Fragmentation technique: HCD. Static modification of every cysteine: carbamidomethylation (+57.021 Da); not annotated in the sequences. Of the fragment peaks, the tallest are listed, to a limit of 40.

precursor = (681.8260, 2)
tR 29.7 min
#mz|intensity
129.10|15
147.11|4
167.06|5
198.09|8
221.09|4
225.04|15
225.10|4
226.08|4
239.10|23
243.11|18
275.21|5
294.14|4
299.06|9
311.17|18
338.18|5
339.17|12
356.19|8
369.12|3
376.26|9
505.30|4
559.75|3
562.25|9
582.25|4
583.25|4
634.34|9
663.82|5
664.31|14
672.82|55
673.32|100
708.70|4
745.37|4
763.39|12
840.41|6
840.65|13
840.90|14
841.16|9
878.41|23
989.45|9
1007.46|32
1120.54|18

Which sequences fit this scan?
QNIEDEEETKK
Certainty: high

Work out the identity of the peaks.
147.11: y1 | 275.21: y2 | 376.26: y3 | 505.30: y4 | 634.34: y5 | 763.39: y6 | 878.41: y7 | 1007.46: y8 | 1120.54: y9 | 243.11: b2 | 356.19: b3 | 129.10: y1-H2O | 745.37: y6-H2O | 989.45: y8-H2O | 225.10: b2-H2O | 226.08: b2-NH3 | 338.18: b3-H2O | 339.17: b3-NH3 | 582.25: b5-H2O | 672.82: prec-H2O^2+ | 673.32: prec-NH3^2+

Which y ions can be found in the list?
y1, y2, y3, y4, y5, y6, y7, y8 and y9.

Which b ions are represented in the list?
b2 and b3.

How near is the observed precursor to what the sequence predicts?
With a calculated m/z of 681.8228, the error comes to +4.7 ppm.